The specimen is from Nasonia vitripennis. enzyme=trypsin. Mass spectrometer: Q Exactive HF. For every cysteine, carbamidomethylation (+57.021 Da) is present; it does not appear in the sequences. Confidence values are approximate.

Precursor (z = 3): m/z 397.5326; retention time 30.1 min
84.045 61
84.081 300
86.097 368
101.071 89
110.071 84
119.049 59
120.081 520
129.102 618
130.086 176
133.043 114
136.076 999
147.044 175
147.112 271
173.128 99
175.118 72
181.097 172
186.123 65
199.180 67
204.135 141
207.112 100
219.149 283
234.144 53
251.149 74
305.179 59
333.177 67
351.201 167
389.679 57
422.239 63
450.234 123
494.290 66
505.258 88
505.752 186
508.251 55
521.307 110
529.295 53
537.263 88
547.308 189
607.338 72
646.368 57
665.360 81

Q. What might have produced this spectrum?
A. YQSFKDFQK 0.99

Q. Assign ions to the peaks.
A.
ion	m/z
y1+	147.112
y3+	422.239
y4+	537.263
y5+	665.360
y7++	450.234
y1-H2O+	129.102
y1-NH3+	130.086
y8-H2O++	505.258
y8-NH3++	505.752
immonium Q-NH3	84.045
immonium K-NH3	84.081
immonium Q	101.071
immonium F	120.081
immonium Y	136.076

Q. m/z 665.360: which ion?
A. m/z 665.360 is identified as y5+, representing the last 5 residues (KDFQK), charge 1+.

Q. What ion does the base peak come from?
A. Peak at m/z 136.076, assigned immonium Y: the immonium ion of tyrosine.

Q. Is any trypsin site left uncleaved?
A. The sequence shows 1: after K5.